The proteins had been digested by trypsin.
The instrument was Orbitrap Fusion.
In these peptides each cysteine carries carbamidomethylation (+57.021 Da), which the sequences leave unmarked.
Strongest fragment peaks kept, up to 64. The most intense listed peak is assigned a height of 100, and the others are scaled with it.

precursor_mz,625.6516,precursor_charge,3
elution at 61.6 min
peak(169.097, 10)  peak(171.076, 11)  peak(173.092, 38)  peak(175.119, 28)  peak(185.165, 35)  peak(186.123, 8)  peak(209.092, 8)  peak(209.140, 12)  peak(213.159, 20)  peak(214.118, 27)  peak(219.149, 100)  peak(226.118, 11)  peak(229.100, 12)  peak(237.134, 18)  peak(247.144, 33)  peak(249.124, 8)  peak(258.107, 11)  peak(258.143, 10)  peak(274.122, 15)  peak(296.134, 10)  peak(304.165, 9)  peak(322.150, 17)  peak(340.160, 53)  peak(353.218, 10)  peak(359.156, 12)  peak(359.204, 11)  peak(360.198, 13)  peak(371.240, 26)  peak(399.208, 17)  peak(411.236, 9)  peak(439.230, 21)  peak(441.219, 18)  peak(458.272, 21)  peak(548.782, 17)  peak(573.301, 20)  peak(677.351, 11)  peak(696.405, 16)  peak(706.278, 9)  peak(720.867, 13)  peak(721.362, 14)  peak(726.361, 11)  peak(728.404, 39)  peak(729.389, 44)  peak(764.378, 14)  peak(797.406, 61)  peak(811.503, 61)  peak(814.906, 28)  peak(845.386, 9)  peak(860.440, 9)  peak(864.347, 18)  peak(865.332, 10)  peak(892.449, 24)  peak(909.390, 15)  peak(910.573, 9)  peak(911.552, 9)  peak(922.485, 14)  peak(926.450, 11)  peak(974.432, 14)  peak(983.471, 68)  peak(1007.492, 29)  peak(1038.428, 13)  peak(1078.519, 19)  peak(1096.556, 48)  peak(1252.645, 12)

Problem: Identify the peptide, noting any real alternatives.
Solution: VFTSSTGVIGEPMKHER
Estimated confidence: firm, 99%

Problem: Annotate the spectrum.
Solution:
| m/z | ion |
|---|---|
| 175.119 | y1 |
| 304.165 | y2 |
| 441.219 | y3 |
| 797.406 | y6 |
| 399.208 | y6^2+ |
| 926.450 | y7 |
| 983.471 | y8 |
| 1096.556 | y9 |
| 548.782 | y9^2+ |
| 1252.645 | y11 |
| 677.351 | y12^2+ |
| 720.867 | y13^2+ |
| 764.378 | y14^2+ |
| 814.906 | y15^2+ |
| 247.144 | b2 |
| 219.149 | a2 |
| 258.143 | TGV internal |
Likely interfering peptide: TAADYGVDVSPR/2 at m/z 625.80, with b2 173.092, b4 359.156, y3 359.204, y4 458.272, y5 573.301, y7 729.389, y8 892.449, y10 1078.519